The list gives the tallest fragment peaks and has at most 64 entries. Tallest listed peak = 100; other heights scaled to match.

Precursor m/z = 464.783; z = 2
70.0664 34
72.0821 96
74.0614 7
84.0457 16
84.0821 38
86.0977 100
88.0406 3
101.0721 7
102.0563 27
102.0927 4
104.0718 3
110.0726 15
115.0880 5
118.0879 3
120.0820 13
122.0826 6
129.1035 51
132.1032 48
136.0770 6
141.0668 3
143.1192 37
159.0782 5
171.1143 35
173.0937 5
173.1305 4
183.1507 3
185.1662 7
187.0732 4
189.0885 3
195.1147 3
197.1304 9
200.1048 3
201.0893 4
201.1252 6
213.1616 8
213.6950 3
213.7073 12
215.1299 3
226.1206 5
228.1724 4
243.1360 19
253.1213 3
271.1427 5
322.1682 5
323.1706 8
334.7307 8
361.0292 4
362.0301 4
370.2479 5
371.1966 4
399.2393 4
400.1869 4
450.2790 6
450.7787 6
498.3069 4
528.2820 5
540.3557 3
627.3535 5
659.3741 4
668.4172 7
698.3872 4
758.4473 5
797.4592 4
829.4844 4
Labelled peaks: 132.1032 is y1, 659.3741 is y6, 758.4473 is y7, 829.4844 is y8, 171.1143 is b2, 540.3557 is b6, 668.4172 is b7, 797.4592 is b8, 243.1360 is y2-H2O, 371.1966 is y3-H2O, 143.1192 is a2, 200.1048 is internal-AQ, 228.1724 is internal-VK, 271.1427 is internal-AAQ, 370.2479 is internal-AVKA, 399.2393 is internal-KAAQ, 400.1869 is internal-AAQE, 72.0821 is immonium V, 84.0457 is immonium E-H2O, 84.0821 is immonium K-NH3, 86.0977 is immonium L/I, 101.0721 is immonium Q, 102.0563 is immonium E
Proposed peptide: VAVKAAQEL
Est. probability: 70%
Lower-ranked matches: VAKIQQEI [30%]
Different peptides fit this precursor.
Neutral mass: 927.551 Da

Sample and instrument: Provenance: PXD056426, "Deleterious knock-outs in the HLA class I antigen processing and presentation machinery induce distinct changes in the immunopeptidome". The sample originates from Homo sapiens. The workflow contained no protease digestion step. Fragmentation was carried out by HCD, with Q Exactive HF as the instrument.